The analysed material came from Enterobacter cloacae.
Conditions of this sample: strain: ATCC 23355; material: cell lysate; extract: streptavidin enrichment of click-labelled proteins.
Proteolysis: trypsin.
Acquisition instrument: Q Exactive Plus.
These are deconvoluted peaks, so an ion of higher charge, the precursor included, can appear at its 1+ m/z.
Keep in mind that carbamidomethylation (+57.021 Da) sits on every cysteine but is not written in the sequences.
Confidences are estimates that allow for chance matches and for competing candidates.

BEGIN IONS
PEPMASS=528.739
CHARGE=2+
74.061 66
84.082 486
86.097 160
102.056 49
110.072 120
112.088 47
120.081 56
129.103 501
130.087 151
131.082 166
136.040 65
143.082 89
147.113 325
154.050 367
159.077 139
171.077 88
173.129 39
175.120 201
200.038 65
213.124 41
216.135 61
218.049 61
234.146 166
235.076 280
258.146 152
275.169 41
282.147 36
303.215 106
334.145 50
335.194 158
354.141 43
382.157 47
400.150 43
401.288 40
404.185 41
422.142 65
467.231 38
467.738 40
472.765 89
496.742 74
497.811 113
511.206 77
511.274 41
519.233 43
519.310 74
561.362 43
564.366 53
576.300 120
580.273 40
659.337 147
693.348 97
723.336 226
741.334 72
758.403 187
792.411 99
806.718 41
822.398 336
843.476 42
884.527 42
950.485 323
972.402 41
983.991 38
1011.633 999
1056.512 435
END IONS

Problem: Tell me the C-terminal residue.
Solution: K, that is, lysine.

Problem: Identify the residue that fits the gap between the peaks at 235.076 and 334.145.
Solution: Between the peaks lies a gap of 99.069, matching valine (V), for which the residue mass is 99.068.

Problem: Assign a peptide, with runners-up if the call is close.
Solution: SM[Oxidation]VM[Oxidation]TEAQK, probability 0.99

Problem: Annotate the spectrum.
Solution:
  147.113 y1
  275.169 y2
  576.300 y5
  723.336 y6
  822.398 y7
  235.076 b2
  334.145 b3
  129.103 y1-H2O
  130.087 y1-NH3
  258.146 y2-NH3
  659.337 y6-CH4SO
  758.403 y7-CH4SO
  171.077 b2-CH4SO
  496.742 precursor-CH4SO 2+
  74.061 immonium T
  84.082 immonium K-NH3
  102.056 immonium E

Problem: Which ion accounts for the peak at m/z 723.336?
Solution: The ion y6 accounts for m/z 723.336: the last 6 residues (MTEAQK), charge 1+.

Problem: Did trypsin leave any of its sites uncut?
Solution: Zero missed sites.